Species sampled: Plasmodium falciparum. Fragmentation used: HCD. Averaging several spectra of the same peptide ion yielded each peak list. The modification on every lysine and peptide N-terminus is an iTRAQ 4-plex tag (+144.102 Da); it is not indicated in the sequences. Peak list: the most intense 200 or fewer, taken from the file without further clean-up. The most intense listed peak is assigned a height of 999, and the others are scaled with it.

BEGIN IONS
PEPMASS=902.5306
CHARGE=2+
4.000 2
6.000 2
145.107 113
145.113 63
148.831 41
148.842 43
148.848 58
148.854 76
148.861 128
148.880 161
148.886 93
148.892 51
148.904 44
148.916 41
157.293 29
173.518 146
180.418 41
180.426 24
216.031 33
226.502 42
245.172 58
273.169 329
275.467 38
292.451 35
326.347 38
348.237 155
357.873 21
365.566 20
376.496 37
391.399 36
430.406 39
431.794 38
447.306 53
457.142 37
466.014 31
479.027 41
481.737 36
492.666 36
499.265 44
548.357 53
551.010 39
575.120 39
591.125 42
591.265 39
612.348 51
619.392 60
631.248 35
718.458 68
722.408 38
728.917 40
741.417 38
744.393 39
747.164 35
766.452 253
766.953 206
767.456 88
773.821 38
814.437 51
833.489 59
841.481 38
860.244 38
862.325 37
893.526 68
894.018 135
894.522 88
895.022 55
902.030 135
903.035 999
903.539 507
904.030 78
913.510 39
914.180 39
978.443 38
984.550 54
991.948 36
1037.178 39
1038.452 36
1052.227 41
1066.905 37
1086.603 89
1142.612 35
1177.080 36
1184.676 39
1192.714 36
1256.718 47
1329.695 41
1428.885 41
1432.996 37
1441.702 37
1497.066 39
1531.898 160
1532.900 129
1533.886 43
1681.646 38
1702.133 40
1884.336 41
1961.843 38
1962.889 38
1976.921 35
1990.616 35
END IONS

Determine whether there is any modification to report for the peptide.
The answer is no.

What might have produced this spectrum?
QPELSKDVATVGK
Conf.: 0.99

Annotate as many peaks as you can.
m/z 348.24: y2
m/z 447.31: y3
m/z 548.36: y4
m/z 619.39: y5
m/z 718.46: y6
m/z 833.49: y7
m/z 1192.71: y9
m/z 1531.90: y12
m/z 766.45: y12^2
m/z 273.17: b1
m/z 499.27: b3
m/z 612.35: b4
m/z 1086.60: b7
m/z 1256.72: b9
m/z 728.92: b11^2
m/z 245.17: a1
m/z 893.53: parent-18^2
m/z 894.02: parent-17^2
m/z 814.44: internal PELSKD
m/z 145.11: intact tag
m/z 766.95: y12^2 M+1
m/z 767.46: y12^2 M+2
m/z 894.52: parent-17^2 M+1
m/z 895.02: parent-17^2 M+2
m/z 1532.90: y12 M+1
m/z 1533.89: y12 M+2

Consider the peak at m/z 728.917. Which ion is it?
m/z: 728.917 | Ion: b11^2 | Description: the first 11 residues (QPELSKDVATV), charge 2+